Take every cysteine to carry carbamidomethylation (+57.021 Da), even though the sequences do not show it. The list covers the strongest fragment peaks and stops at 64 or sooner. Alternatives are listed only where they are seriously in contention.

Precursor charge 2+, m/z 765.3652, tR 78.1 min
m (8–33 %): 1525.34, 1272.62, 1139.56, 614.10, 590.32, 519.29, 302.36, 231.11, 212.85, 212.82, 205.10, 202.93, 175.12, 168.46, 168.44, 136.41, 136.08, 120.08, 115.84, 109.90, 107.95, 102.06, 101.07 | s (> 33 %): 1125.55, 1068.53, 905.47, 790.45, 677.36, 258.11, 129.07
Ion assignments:
175.12	y1
519.29	y5
590.32	y6
677.36	y7
790.45	y8
905.47	y9
1068.53	y10
1125.55	y11
1272.62	y12
129.07	b2
258.11	b3
101.07	a2
205.10	FG internal
102.06	E immonium
120.08	F immonium
136.08	Y immonium
Rank 1: GAEFGYDISAGSISR (confidence 0.99)
Modified residues: none
Chemical formula: C66H100N18O24
Monoisotopic mass: 1528.7158 Da
Precursor error: +0.0 ppm
Intensity explained: 78%
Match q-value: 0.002
Taxon: Saccharomyces cerevisiae
Measured neutral mass: 1528.716 Da
Specificity: one end was not made by the enzyme
Residues the ladder does not order: G1-A2, G11-S14

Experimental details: Source species: Saccharomyces cerevisiae. Protease used: trypsin. Acquisition was done on Orbitrap Exploris 480.